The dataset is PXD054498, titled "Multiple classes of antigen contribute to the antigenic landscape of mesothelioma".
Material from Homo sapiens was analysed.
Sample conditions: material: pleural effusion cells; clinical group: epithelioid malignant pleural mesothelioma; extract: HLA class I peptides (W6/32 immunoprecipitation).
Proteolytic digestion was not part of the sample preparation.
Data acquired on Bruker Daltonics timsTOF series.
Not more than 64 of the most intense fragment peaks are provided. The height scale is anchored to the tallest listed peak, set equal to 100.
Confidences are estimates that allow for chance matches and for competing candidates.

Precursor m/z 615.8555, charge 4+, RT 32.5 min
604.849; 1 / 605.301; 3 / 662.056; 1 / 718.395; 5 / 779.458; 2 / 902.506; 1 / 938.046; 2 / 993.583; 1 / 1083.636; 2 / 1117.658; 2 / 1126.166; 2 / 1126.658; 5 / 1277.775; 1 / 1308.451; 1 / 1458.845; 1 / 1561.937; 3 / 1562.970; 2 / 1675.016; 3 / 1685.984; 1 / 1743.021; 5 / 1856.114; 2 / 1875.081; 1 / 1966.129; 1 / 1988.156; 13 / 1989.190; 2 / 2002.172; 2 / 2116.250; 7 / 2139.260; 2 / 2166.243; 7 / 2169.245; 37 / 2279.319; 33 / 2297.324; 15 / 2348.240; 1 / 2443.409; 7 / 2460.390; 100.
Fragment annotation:
2460.390: parent+
2169.245: y18+
2279.319: b19+
2297.324: y19+
2166.243: b18+
718.395: b6+
1743.021: y14+
605.301: b5+
1856.114: y15+
779.458: y12++
1083.636: b18++
1685.984: y13+
1458.845: y11+
662.056: y16+++
Matches: {"YKGQQIGKVVQVYRKKYVIY": "high, 99%"}
PTMs: none | Molecular formula: C117H186N30O28 | Monoisotopic mass: 2459.4053 Da | Precursor mass error: -5.0 ppm | Backbone bonds with an ion: 10 of 19 | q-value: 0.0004 | Order not fixed by the main ion series: G3-Q4, V10-V18